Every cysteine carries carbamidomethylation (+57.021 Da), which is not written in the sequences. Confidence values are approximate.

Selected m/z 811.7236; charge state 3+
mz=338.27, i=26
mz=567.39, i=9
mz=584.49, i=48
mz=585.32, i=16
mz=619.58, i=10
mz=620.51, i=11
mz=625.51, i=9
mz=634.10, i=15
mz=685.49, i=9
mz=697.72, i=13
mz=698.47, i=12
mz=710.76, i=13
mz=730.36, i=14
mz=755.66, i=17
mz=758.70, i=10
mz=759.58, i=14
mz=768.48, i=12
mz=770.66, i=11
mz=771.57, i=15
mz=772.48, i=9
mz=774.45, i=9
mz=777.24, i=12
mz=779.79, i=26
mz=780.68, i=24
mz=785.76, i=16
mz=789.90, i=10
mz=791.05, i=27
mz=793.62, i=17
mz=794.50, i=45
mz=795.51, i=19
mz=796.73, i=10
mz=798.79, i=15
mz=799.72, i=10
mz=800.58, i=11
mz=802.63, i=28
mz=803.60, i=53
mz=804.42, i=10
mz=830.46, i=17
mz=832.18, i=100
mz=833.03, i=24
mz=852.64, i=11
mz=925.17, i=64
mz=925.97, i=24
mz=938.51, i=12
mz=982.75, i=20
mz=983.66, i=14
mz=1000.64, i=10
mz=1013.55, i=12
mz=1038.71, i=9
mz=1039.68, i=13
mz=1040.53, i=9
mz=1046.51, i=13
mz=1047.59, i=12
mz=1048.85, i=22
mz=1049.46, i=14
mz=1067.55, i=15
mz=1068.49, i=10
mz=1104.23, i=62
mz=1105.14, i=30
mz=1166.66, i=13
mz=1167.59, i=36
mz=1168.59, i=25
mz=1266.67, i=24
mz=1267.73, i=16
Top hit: LLDQDWGPNRAPGPSVYNDYR (99%)
Mods: none; Chemical formula: C108H157N31O34; Calculated monoisotopic mass: 2432.1509 Da; Error: -0.8 ppm; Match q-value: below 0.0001; Organism: Magallana gigas; Measured neutral mass: 2432.149 Da; Order not shown by the fragments: Q4-D5, P8-A11, P12-G13, S15-V16, N18-D19, Y20-R21
Peak annotations:
y2+ 338.27
y4+ 567.39
y5+ 730.36
y8+ 1013.55
y10+ 1167.59
y10++ 584.49
y14++ 803.60
y15++ 832.18
y16++ 925.17
y18++ 1046.51
y19++ 1104.23
b11+ 1266.67
b11++ 634.10
b14++ 759.58
b16++ 852.64
b19++ 1048.85
y17++ or b18-NH3++ 982.75
b19-H2O++ or b9+ 1039.68
y10+ 13C 1168.59
b11+ 13C 1267.73

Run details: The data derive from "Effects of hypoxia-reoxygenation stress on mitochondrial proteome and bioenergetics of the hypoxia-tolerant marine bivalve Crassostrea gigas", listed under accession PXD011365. Organism: Magallana gigas. Recorded for this sample: material: gill mitochondria; extract: phosphoprotein-enriched mitochondrial proteins. The peptides come from proteins digested with trypsin. Fragments were measured at unit resolution, so match them within 0.5 m/z.